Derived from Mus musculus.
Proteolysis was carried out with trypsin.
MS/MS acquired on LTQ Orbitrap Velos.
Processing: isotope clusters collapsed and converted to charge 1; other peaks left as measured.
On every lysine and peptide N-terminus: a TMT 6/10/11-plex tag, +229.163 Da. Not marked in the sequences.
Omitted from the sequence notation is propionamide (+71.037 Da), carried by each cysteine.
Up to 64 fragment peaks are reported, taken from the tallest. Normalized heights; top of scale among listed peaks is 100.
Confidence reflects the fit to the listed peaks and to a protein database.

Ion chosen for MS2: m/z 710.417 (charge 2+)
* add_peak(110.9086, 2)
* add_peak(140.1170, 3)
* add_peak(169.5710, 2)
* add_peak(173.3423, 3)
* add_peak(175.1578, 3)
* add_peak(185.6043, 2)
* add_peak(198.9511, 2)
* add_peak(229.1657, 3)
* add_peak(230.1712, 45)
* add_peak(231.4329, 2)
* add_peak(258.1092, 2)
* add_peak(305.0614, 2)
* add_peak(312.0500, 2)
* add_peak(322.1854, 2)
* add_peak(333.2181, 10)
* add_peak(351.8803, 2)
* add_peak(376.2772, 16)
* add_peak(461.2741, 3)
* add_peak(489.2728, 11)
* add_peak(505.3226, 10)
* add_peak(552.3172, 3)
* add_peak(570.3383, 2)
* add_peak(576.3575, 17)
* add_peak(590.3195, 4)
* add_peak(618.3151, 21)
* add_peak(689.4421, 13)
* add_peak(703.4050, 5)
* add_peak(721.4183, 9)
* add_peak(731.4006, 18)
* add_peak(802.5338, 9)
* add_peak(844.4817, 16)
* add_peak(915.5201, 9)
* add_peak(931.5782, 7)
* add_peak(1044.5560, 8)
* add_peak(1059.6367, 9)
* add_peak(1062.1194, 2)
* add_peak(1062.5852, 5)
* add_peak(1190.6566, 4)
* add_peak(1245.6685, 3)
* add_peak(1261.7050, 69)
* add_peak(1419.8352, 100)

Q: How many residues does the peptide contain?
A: 8 residues.

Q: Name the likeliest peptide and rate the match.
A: {"MQELLAEK": "high, 99%"}

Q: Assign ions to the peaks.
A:
376.2772,y1+
505.3226,y2+
576.3575,y3+
689.4421,y4+
802.5338,y5+
931.5782,y6+
1059.6367,y7+
489.2728,b2+
618.3151,b3+
731.4006,b4+
844.4817,b5+
915.5201,b6+
1044.5560,b7+
333.2181,a1+
461.2741,a2+
590.3195,a3+
703.4050,a4+
1419.8352,prec+
230.1712,intact tag

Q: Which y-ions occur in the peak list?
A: y1, y2, y3, y4, y5, y6 and y7.

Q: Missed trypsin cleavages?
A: No.

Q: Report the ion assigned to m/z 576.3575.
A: Peak m/z 576.3575 -> y3+: the last 3 residues (AEK), charge 1+.